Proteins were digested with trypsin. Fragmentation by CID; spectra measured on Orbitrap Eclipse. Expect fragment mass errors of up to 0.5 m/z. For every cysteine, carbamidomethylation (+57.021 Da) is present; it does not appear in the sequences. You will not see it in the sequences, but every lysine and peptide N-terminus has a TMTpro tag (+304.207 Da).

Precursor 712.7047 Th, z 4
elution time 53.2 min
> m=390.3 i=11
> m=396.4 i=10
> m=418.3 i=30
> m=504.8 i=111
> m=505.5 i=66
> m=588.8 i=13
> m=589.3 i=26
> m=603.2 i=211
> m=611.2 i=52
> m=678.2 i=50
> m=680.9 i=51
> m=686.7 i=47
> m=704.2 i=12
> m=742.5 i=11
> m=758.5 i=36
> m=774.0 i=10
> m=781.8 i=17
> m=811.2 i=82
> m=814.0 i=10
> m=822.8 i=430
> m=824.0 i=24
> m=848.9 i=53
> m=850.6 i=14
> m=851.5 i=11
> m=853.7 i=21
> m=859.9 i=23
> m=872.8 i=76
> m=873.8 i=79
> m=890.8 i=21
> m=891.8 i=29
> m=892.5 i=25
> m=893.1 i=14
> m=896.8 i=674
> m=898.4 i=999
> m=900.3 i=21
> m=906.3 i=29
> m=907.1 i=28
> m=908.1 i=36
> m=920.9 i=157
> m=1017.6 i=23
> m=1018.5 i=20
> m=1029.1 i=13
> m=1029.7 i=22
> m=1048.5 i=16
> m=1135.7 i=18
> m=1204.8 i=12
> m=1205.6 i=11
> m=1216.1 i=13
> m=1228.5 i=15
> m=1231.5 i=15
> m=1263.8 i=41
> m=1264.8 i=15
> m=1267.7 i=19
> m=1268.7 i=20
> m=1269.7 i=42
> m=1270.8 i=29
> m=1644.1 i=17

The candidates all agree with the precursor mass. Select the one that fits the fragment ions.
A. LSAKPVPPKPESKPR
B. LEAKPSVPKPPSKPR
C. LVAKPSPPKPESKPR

LSAKPVPPKPESKPR, listed as A. For the b and y ions, the match counts are 21 for A, 12 for B and 18 for C.

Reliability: 0.99
Peak identities:
822.8 → y9++
603.2 → b6++
920.9 → y11++
504.8 → b4++
811.2 → y14+++
505.5 → b2+
758.5 → y12+++
418.3 → b1+
1017.6 → y6+
1644.1 → y9+